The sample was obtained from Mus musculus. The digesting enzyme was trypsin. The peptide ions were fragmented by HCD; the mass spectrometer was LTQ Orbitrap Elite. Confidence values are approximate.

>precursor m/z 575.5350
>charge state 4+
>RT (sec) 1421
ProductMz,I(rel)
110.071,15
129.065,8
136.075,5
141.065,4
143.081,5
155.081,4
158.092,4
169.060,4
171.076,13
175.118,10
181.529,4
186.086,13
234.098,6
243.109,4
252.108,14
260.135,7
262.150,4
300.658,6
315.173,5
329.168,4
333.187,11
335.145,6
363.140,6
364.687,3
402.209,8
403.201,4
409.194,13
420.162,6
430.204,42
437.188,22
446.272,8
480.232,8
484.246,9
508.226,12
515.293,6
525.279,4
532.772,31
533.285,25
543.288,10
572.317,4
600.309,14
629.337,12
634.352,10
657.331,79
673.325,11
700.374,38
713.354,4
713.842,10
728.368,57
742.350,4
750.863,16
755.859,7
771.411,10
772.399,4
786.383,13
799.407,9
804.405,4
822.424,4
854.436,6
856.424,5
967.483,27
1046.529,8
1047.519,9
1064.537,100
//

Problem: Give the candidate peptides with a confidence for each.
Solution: {"RGSELGGAAGQGGHPP[Oxidation]GYTSLASR": "fairly high"}

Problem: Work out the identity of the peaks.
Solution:
ion	m/z
imm. H	110.071
internal GA	129.065
imm. Y	136.075
internal AA	143.081
y1-NH3+	158.092
internal P[Oxidation]G	171.076
y1+	175.118
internal GQ	186.086
internal GQG	243.109
internal GGH	252.108
y2+	262.150
b6++	300.658
b7++	329.168
y3+	333.187
b8++	364.687
a4+	402.209
b4+	430.204
y4+	446.272
y9++	484.246
y5-H2O+	515.293
b5-H2O+	525.279
y10++	532.772
b5+	543.288
a6+	572.317
b6+	600.309
a7+	629.337
y6+	634.352
b7+	657.331
a8+	700.374
y14-H2O++	713.354
y14-NH3++	713.842
b8+	728.368
y15-NH3++	742.350
y15++	750.863
a9+	771.411
y16++	786.383
b9+	799.407
y8+	854.436
b10+	856.424
y9+	967.483
y10-H2O+	1046.529
y10-NH3+	1047.519
y10+	1064.537

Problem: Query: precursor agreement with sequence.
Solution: Calculated m/z: 575.5348; error: +0.3 ppm.